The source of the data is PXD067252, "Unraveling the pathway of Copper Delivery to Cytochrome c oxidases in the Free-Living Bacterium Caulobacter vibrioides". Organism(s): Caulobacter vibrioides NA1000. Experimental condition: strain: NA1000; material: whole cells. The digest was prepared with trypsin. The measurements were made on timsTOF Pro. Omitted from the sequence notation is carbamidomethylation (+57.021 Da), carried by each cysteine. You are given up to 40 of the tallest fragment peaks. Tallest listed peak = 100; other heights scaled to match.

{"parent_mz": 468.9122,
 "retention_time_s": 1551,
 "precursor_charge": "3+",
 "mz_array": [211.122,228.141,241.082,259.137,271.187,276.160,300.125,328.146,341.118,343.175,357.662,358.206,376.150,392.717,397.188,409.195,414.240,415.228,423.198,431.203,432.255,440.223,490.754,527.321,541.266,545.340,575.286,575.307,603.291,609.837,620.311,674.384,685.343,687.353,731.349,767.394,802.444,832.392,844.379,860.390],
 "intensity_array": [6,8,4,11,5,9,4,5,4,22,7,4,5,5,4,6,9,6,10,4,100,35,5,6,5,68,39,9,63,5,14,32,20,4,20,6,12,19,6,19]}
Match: ARDPYQELGVTR
ID confidence: very strong
Molecular formula: C60H97N19O20; Theoretical neutral mass: 1403.7157 Da; Backbone bonds with an ion: 7 of 11; From protein: DnaJ-class molecular chaperone (CCNA_02860, A0A0H3CBN0); Position in protein: 2-13; Protein's organism: Caulobacter vibrioides; Precursor neutral mass: 1403.715 Da
Explained peaks: 211.122 b2-NH3; 228.141 b2; 259.137 y2-NH3; 343.175 b3; 357.662 b6-NH3++; 358.206 y3-NH3; 376.150 int(DPY); 392.717 y7-H2O++; 414.240 y4-H2O; 415.228 y4-NH3; 423.198 b4-NH3; 432.255 y4; 440.223 b4; 527.321 y5-H2O; 545.340 y5; 603.291 b5; 674.384 y6; 731.349 b6; 802.444 y7; 832.392 a7; 860.390 b7